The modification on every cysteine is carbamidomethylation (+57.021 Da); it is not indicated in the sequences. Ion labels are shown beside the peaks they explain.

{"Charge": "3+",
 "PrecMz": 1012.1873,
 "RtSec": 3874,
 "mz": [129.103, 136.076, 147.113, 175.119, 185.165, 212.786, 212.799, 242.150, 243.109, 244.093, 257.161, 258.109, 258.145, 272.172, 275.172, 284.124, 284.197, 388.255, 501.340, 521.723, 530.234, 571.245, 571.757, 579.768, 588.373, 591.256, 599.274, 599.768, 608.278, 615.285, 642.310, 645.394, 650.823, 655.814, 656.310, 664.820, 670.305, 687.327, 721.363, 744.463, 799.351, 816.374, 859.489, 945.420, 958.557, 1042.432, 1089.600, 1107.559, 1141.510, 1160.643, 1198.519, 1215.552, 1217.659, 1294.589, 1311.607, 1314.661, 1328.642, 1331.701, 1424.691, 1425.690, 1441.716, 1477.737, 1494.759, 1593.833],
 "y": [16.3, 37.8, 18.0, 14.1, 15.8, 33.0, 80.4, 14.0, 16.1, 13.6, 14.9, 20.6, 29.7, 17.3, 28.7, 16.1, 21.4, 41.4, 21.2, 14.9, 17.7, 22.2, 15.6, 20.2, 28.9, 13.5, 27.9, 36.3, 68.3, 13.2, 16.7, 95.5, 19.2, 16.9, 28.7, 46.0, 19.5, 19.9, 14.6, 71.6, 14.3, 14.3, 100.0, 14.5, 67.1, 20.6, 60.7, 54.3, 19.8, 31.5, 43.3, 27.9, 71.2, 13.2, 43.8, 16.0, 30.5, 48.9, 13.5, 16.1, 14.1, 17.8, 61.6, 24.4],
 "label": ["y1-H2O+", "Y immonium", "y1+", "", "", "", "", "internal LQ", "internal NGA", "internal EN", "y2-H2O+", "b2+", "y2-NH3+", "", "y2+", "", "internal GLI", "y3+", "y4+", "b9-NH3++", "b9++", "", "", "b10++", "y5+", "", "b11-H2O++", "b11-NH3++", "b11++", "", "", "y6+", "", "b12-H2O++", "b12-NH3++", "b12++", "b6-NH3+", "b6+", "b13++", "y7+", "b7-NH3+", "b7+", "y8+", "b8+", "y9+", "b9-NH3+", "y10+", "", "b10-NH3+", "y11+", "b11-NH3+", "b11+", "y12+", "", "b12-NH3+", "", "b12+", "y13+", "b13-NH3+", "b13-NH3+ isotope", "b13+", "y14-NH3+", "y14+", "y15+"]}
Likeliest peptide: QESKDVEENVGLIVYNGAMVDVGSLLQK
Est. probability: 0.99
Modifications: none | Molecular formula: C131H216N34O46S | Monoisotopic mass: 3033.5329 Da | Mass error: +2.4 ppm | Protein match: Cell division cycle and apoptosis regulator protein 1 (CCAR1, Q8IX12) | Position in protein: 1013-1040

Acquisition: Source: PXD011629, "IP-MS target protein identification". Sample conditions: material: SDS-PAGE gel band of immunoprecipitate; treatment: immunoprecipitation with monoclonal antibody; extract: antibody pull-down, in-gel digest. The peptides come from proteins digested with trypsin. Fragmentation method: HCD.